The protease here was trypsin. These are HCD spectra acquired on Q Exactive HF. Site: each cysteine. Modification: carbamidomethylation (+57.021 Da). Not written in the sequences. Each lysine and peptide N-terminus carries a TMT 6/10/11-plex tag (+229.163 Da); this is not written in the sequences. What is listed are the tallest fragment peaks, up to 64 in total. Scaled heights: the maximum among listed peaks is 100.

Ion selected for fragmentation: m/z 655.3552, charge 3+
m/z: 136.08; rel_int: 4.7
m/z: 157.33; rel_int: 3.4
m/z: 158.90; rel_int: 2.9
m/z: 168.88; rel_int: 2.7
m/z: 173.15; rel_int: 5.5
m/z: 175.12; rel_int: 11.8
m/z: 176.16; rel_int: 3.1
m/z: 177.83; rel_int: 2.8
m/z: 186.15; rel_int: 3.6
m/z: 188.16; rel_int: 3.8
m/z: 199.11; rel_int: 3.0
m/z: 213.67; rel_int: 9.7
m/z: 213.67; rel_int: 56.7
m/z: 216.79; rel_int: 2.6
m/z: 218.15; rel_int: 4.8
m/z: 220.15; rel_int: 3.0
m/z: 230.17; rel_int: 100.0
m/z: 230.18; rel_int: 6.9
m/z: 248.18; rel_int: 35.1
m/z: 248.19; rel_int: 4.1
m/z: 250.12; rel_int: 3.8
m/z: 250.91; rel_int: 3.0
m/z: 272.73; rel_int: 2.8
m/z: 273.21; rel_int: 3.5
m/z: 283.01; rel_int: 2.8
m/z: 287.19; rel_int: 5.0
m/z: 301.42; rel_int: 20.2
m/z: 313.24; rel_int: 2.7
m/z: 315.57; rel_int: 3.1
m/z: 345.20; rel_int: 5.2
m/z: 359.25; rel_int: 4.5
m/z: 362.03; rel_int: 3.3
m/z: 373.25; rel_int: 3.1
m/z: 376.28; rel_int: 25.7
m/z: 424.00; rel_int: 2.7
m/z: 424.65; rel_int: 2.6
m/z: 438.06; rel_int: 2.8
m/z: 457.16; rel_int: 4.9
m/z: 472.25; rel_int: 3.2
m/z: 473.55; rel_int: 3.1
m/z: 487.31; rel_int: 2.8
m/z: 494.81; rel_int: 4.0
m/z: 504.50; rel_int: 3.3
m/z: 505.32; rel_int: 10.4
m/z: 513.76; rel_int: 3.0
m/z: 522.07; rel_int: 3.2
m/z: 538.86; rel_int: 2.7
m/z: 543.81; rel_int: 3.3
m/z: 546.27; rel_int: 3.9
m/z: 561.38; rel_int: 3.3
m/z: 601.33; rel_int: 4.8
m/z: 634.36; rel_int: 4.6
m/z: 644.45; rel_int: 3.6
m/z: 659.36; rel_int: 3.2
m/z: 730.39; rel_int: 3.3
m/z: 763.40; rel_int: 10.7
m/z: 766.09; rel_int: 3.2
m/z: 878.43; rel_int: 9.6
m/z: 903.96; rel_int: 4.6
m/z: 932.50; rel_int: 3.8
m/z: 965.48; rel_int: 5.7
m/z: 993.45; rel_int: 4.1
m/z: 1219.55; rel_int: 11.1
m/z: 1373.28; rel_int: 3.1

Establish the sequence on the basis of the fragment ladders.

The precursor at m/z 655.3552, charge 3+, has a neutral mass of 1963.044 Da.

Reading the y ions from the C-terminus, with water plus a proton (19.018) as the start:
y1 376.28: +357.26 = K(+229.16)
y2 505.32: +129.04 = E
y3 634.36: +129.04 = E
y4 763.40: +129.04 = E
y5 878.43: +115.03 = D
y6 993.45: +115.02 = D
y8 1219.55: +226.10 = a gap consistent with E + P
Interval from the last y ion to the full peptide (MH+): 744.50 = a gap (residues unknown)

The b-ion series, read from the N-terminus, with a start of 1.007 (one proton):
b1 287.19: +286.18 = G with the terminal +229.16
b2 644.45: +357.26 = K(+229.16)

Between the cleavages of b 644.45 and y 1219.55, by the precursor mass: 101.06 = T

Result: GKT{226.10}DDEEEK, incomplete where a mass is shown.

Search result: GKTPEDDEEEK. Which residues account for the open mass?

- PE: calculated 226.095, observed 226.10
Whole peptide: calculated 1963.035 Da, measured 1963.044.

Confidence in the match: 0.99
Fragment assignments:
tag ion: 230.17
b1: 287.19
b3++: 373.25
y1: 376.28
internal PEDD: 457.16
y2-H2O: 487.31
y2: 505.32
b6++: 543.81
b7++: 601.33
y3: 634.36
b2: 644.45
y4: 763.40
y5: 878.43
y6: 993.45
y8: 1219.55